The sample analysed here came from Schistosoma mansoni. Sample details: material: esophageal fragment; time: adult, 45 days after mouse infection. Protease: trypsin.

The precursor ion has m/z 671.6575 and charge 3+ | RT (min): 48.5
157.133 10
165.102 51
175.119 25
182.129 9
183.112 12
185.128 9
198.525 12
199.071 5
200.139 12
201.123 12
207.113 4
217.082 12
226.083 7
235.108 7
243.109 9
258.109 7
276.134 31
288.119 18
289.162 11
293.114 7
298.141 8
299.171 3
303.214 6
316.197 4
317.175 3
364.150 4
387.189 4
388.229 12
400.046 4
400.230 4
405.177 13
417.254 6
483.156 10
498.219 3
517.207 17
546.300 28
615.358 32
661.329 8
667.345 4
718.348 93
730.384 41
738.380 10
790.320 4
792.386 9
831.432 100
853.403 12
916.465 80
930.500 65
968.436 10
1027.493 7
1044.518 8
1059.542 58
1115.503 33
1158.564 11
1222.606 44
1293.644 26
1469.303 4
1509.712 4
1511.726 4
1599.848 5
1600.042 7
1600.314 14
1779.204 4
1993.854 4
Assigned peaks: 175.119 = y1 +R, 303.214 = y2 +K, 417.254 = y3 +N, 546.300 = y4 +E, 661.329 = y5 +D, 718.348 = y6 +G, 831.432 = y7 +L, 930.500 = y8 +V, 1059.542 = y9 +E, 1222.606 = y10 +Y, 1293.644 = y11 +A, 1509.712 = y13 +SE, 276.134 = b2 +FQ, 405.177 = b3 +E, 400.230 = y3-NH3, 199.071 = int SE-H2O, 207.113 = int AY-CO, 217.082 = int SE, 235.108 = int AY, 258.109 = int QE, 288.119 = int SEA, 293.114 = int YE, 364.150 = int EAY, 387.189 = int VSEA
Peptide candidates:
#1 FQEVSEAYEVLGDENKR: 0.99
Modified residues: none
Calculated mass: 2011.9487 Da
Precursor mass error: +1.0 ppm
Explained intensity: 53%
Backbone bonds with an ion: 14 of 16
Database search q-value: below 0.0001
Measured neutral mass: 2011.951 Da